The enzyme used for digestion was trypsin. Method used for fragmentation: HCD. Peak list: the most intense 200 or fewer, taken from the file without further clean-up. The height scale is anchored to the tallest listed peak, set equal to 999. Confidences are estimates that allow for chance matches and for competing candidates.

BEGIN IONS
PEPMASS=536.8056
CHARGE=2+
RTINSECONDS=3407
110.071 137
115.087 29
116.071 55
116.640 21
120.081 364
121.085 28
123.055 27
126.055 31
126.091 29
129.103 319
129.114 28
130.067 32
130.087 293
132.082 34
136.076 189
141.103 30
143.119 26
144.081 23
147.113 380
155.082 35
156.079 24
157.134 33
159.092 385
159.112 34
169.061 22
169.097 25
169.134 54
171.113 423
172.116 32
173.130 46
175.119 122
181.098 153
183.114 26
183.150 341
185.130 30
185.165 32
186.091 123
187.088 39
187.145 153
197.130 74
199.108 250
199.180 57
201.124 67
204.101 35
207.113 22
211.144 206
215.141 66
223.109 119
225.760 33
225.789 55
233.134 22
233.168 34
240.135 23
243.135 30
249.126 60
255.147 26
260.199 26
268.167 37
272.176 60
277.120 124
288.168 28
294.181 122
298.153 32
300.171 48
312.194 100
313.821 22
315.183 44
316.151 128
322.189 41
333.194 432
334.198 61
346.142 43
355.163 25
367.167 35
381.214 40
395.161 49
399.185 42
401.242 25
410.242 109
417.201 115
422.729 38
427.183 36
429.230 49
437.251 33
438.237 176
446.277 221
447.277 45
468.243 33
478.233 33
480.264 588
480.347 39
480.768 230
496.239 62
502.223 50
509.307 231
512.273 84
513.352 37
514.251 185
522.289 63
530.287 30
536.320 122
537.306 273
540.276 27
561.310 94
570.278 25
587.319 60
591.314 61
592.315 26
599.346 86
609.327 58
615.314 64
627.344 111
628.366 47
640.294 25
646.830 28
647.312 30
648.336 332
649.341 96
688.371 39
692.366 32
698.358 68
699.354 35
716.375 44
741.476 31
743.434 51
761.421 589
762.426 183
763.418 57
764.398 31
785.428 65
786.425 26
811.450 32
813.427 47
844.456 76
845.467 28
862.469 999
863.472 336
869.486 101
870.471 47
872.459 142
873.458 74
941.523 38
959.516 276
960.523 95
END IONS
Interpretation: LPTLSDLWK
Confidence in the match: 99%
Molecular formula: C51H81N11O14 | Monoisotopic mass: 1071.5964 Da | Mass error: +0.2 ppm | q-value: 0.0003 | Precursor neutral mass: 1071.597 Da | Residues the ladder does not order: none
Labelled peaks: y(1) 147.113, y(2) 333.194, y(3) 446.277, y(4) 561.310, y(5) 648.336, y(6) 761.421, y(6)++ 381.214, y(7) 862.469, y(8) 959.516, y(8)++ 480.264, b(2) 211.144, b(3) 312.194, y(1)-H2O 129.103, y(1)-NH3 130.087, y(2)-H2O 315.183, y(7)-H2O 844.456, y(7)-H2O++ 422.729, b(3)-H2O 294.181, b(6)-H2O 609.327, a(2) 183.150, int. PT-CO 171.113, int. LS-CO 173.130, int. PT-H2O 181.098, int. LS-H2O 183.114, int. TL-CO 187.145, int. TL-H2O 197.130, int. PT 199.108, int. LS 201.124, int. TL 215.141, int. LW-CO 272.176, int. LW 300.171, int. LSD 316.151, int. TLSD 417.201, int. PTLSD 514.251, W immonium 159.092, int. PT-CO iso1 172.116, y(2) iso1 334.198, y(3) iso1 447.277, y(8)++ iso1 480.768, y(5) iso1 649.341, y(6) iso1 762.426, y(7)-H2O iso1 845.467, y(7) iso1 863.472, y(8) iso1 960.523